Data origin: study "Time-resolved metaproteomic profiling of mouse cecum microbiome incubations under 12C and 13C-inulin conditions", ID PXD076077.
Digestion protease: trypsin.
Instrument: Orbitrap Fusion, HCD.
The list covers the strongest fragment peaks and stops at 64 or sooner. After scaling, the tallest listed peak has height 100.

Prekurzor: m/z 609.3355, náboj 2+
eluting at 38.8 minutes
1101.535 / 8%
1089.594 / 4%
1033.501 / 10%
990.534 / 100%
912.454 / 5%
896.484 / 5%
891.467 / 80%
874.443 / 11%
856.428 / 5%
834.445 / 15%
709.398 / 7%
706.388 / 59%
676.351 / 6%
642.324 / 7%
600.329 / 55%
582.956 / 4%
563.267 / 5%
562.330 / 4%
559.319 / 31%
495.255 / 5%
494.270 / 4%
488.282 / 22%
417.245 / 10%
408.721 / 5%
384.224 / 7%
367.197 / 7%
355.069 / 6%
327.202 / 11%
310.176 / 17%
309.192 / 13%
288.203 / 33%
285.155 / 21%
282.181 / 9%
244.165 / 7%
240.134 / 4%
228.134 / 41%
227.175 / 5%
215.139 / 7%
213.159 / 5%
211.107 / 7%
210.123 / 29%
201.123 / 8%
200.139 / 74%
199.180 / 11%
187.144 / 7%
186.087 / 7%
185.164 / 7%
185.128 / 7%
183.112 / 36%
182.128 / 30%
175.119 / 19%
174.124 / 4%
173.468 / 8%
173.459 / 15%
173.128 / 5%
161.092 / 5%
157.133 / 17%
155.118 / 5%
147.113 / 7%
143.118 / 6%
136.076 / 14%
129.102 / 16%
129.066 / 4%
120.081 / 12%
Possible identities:
1. QVVGQFAAEIR [99%]
Theoretical neutral mass: 1216.6564 Da
Precursor error: +0.0 ppm
Intensity explained: 70%
Bonds covered: 10 of 10
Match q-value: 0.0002
Measured neutral mass: 1216.656 Da
Residues whose order the peaks leave open: none
Marked peaks:
120.081 imm(F)
175.119 y1
186.087 int. GQ
200.139 a2
210.123 b2-H2O
211.107 b2-NH3
228.134 b2
285.155 int. VGQ
288.203 y2
309.192 b3-H2O
310.176 b3-NH3
327.202 b3
367.197 b4-NH3
384.224 b4
408.721 y7-H2O²⁺
417.245 y3
488.282 y4
494.270 b5-H2O
495.255 b5-NH3
559.319 y5
600.329 prec-H2O²⁺
642.324 b6-NH3
706.388 y6
834.445 y7
874.443 y8-NH3
891.467 y8
912.454 b9-H2O
990.534 y9
1089.594 y10